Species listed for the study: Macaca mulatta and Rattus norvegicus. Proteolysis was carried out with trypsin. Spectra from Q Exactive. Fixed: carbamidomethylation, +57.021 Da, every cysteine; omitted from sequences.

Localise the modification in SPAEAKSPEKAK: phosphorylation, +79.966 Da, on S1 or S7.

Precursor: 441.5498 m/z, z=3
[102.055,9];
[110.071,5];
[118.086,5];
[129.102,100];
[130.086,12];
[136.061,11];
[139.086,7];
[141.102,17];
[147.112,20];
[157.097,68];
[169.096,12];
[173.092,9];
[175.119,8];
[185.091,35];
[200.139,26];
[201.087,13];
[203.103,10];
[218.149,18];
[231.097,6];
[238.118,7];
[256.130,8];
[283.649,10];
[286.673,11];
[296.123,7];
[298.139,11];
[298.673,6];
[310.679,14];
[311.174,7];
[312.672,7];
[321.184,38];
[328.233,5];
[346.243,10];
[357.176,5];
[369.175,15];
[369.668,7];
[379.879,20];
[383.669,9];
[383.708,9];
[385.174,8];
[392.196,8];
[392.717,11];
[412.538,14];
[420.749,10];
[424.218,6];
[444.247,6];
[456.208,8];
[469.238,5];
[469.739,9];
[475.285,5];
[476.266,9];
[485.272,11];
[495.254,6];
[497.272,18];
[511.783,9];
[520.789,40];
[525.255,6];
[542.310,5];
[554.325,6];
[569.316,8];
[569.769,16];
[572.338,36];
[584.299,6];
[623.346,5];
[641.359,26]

Judged by b2+ at 185.091, y8++ at 469.739 and y10++ at 569.769, the fit is to S7 and not to S1. S7 carries the modification: SPAEAKS(+79.97)PEKAK.

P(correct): 99%
Fragment assignments:
y1-H2O+ 129.102
a2+ 157.097
y10-H3PO4++ 520.789
y6-H3PO4++ 321.184
y5+ 572.338
b2+ 185.091
y6-H3PO4+ 641.359
y2-H2O+ 200.139
y1+ 147.112
internal PAEAK 497.272
y2+ 218.149
internal PA-CO 141.102
y10++ 569.769
internal PAEA 369.175
y11+++ 412.538
internal AE 201.087
y1-NH3+ 130.086
internal PA 169.096
internal PAE 298.139
y5++ 286.673
y9-H3PO4++ 485.272
b6-H2O++ 283.649
y8-H3PO4++ 420.749
y3+ 346.243
internal AE-CO 173.092
immonium E 102.055
y8++ 469.739
b3+ 256.130
y11-H3PO4++ 569.316
b5+ 456.208
b4+ 385.174
b3-H2O+ 238.118
y9-H2O++ 525.255
y5-H2O+ 554.325
b6+ 584.299
y4+ 475.285
a4+ 357.176
y3-H2O+ 328.233